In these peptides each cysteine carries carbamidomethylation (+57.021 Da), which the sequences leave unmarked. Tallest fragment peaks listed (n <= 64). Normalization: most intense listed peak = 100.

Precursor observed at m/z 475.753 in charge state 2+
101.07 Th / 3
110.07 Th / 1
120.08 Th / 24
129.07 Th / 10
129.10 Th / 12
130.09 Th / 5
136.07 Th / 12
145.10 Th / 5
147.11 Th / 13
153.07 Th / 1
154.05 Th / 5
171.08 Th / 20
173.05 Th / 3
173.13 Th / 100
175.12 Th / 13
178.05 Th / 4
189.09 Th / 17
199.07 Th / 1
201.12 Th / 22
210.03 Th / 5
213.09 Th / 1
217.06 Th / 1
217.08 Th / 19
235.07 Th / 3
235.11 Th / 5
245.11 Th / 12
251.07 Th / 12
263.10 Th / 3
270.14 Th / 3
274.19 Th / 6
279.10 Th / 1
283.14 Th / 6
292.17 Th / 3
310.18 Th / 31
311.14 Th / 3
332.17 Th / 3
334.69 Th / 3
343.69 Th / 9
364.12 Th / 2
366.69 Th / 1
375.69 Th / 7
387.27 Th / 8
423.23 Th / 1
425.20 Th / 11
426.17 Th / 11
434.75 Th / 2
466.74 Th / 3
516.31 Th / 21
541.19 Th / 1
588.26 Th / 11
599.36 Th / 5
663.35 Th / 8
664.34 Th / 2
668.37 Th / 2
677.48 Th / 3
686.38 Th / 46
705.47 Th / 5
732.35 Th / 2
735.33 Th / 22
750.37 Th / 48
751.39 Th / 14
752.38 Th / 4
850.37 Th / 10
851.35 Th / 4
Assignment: SLSM[+15.9949]ELVR 0.99
Chemical formula: C39H71N11O14S; Calculated monoisotopic mass: 949.4903 Da; Matched intensity: 46%; Cleavages seen: 6 of 7; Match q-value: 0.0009; Precursor neutral mass: 949.491 Da
Peak annotations:
101.07 Th / 3 (n/a)
110.07 Th / 1 (n/a)
120.08 Th / 24 (n/a)
129.07 Th / 10 (n/a)
129.10 Th / 12 (n/a)
130.09 Th / 5 (n/a)
136.07 Th / 12 (n/a)
145.10 Th / 5 (n/a)
147.11 Th / 13 (n/a)
153.07 Th / 1 (n/a)
154.05 Th / 5 (n/a)
171.08 Th / 20 (n/a)
173.05 Th / 3 (n/a)
173.13 Th / 100 (a2)
175.12 Th / 13 (y1)
178.05 Th / 4 (n/a)
189.09 Th / 17 (n/a)
199.07 Th / 1 (n/a)
201.12 Th / 22 (b2)
210.03 Th / 5 (n/a)
213.09 Th / 1 (n/a)
217.06 Th / 1 (n/a)
217.08 Th / 19 (n/a)
235.07 Th / 3 (n/a)
235.11 Th / 5 (n/a)
245.11 Th / 12 (n/a)
251.07 Th / 12 (n/a)
263.10 Th / 3 (n/a)
270.14 Th / 3 (b3-H2O)
274.19 Th / 6 (y2)
279.10 Th / 1 (n/a)
283.14 Th / 6 (n/a)
292.17 Th / 3 (n/a)
310.18 Th / 31 (n/a)
311.14 Th / 3 (n/a)
332.17 Th / 3 (y5^2+)
334.69 Th / 3 (n/a)
343.69 Th / 9 (y6-CH4SO^2+)
364.12 Th / 2 (internal SM[+15.9949]E)
366.69 Th / 1 (y6-H2O^2+)
375.69 Th / 7 (y6^2+)
387.27 Th / 8 (y3)
423.23 Th / 1 (y7-H2O^2+)
425.20 Th / 11 (n/a)
426.17 Th / 11 (n/a)
434.75 Th / 2 (n/a)
466.74 Th / 3 (precursor-H2O^2+)
516.31 Th / 21 (y4)
541.19 Th / 1 (n/a)
588.26 Th / 11 (n/a)
599.36 Th / 5 (n/a)
663.35 Th / 8 (y5)
664.34 Th / 2 (n/a)
668.37 Th / 2 (n/a)
677.48 Th / 3 (n/a)
686.38 Th / 46 (y6-CH4SO)
705.47 Th / 5 (n/a)
732.35 Th / 2 (n/a)
735.33 Th / 22 (n/a)
750.37 Th / 48 (y6)
751.39 Th / 14 (n/a)
752.38 Th / 4 (n/a)
850.37 Th / 10 (n/a)
851.35 Th / 4 (n/a)

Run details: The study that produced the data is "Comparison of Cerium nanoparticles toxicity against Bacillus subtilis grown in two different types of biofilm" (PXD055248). Biological source: Bacillus subtilis. Sample conditions: strain: NCIB3610. Protease: trypsin. Acquisition instrument: Q Exactive.